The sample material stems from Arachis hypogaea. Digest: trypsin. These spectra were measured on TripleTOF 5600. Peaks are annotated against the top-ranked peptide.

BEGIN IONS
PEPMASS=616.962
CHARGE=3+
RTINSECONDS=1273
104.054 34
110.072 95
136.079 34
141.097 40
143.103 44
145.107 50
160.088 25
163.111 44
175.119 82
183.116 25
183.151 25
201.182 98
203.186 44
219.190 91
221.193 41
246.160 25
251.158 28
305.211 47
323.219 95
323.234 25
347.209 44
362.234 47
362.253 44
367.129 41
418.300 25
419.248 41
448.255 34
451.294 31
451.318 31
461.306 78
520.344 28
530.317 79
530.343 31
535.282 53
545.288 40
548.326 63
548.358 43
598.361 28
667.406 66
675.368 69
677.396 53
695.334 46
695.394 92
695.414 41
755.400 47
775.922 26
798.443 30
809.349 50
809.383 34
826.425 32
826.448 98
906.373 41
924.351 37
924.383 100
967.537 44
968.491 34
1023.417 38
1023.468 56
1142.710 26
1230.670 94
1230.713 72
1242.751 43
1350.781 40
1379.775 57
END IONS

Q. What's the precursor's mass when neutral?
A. It comes to 1847.864 Da, via (m/z − 1.00728) × 3.

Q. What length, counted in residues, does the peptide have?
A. Length: 14 residues.

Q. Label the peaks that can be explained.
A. {"175.12": "y1 +R", "246.16": "y2 +A", "347.21": "y3 +T", "448.26": "y4 +T", "535.28": "y5 +S", "809.35": "y7 +NC(+57.02)", "924.38": "y8 +D", "1023.47": "y9 +V", "362.23": "b1 +(+304.21)-G", "461.31": "b2 +V", "548.33": "b3 +S", "695.39": "b4 +F", "826.45": "b5 +M", "906.37": "y8-H2O", "530.32": "b3-H2O", "677.40": "b4-H2O", "520.34": "a3", "667.41": "a4", "104.05": "immonium M", "305.21": "tag ion"}

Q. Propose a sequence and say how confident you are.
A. (+304.21)-GVSFMVDNC(+57.02)STTAR [very strong, 99%]

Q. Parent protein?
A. Ketol-acid reductoisomerase, chloroplastic (Ahy_A08g039902, A0A445BXM8), residues 506 to 519 (not unique: other genes encoding it, 3).